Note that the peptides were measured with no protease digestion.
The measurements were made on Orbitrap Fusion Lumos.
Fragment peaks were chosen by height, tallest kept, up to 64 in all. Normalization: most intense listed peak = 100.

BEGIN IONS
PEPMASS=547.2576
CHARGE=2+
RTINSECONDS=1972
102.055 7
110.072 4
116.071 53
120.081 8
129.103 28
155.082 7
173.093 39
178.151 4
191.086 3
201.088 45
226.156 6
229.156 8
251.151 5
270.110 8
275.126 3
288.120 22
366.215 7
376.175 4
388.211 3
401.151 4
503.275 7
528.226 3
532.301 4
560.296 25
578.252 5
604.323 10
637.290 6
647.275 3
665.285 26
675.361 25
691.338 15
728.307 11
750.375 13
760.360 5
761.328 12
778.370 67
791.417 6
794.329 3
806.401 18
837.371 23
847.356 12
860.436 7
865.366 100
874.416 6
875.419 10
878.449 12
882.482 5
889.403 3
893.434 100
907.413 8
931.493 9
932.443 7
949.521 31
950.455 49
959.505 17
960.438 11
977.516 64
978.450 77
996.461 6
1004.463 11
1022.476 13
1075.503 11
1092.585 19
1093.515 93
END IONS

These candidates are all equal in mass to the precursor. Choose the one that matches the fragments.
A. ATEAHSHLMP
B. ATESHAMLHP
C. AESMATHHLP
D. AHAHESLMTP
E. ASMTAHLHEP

Best fit: C
Matched b and y ions by option: 4 for A, 6 for B, 14 for C, 3 for D and 3 for E.

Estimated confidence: confident
Fragment matches: 102.055: immonium E, 110.072: immonium H, 116.071: y1, 173.093: a2, 201.088: b2, 229.156: y2, 251.151: int HL, 270.110: b3-H2O, 275.126: int HH, 288.120: b3, 366.215: y3, 376.175: int THH, 388.211: int HHL, 401.151: b4-H2O, 503.275: y4, 604.323: y5, 675.361: y6, 728.307: b7, 806.401: y7, 837.371: a8, 847.356: b8-H2O, 865.366: b8, 875.419: y8-H2O, 893.434: y8, 950.455: a9, 960.438: b9-H2O, 978.450: b9, 1004.463: y9-H2O, 1022.476: y9, 1093.515: parent